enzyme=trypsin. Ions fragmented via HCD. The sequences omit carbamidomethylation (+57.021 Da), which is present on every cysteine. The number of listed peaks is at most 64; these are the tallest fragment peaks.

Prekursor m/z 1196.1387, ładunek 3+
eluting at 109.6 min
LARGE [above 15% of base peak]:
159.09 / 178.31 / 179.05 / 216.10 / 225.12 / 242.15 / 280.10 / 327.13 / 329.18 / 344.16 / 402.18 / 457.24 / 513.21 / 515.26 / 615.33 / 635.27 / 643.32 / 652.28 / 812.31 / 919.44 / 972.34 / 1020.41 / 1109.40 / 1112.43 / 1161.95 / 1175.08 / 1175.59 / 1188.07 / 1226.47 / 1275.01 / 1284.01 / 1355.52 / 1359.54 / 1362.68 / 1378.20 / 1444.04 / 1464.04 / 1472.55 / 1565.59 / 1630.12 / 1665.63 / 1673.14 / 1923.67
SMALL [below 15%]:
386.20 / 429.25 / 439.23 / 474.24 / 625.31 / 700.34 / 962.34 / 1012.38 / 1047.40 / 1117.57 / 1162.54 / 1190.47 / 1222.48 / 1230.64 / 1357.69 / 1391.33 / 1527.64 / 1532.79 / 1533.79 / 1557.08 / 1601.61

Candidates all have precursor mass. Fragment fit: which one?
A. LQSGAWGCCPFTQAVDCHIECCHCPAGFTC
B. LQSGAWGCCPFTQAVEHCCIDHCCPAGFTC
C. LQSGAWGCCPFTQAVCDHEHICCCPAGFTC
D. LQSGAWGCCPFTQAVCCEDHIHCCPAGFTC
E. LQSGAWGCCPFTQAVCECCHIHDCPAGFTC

D, peptide LQSGAWGCCPFTQAVCCEDHIHCCPAGFTC.

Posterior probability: 99%
Assignments: 159.09 (W immonium); 179.05 (y1); 216.10 (QS internal); 225.12 (b2-NH3); 242.15 (b2); 280.10 (y2); 329.18 (b3); 344.16 (QSGA internal); 386.20 (b4); 402.18 (SGAW internal); 429.25 (a5); 439.23 (b5-H2O); 457.24 (b5); 474.24 (PFTQ internal); 615.33 (a6); 625.31 (b6-H2O); 643.32 (b6); 652.28 (y6); 700.34 (b7); 812.31 (y7); 962.34 (y15^2+); 972.34 (y8); 1020.41 (b9); 1047.40 (y17^2+); 1109.40 (y9); 1161.95 (y19^2+); 1190.47 (precursor-NH3^3+); 1222.48 (y10); 1226.47 (y20-H2O^2+); 1275.01 (y21-H2O^2+); 1284.01 (y21^2+); 1355.52 (y22-NH3^2+); 1359.54 (y11); 1444.04 (y23^2+); 1464.04 (y24-NH3^2+); 1472.55 (y24^2+); 1557.08 (y25-NH3^2+); 1565.59 (y25^2+); 1673.14 (y28^2+); 1923.67 (y15)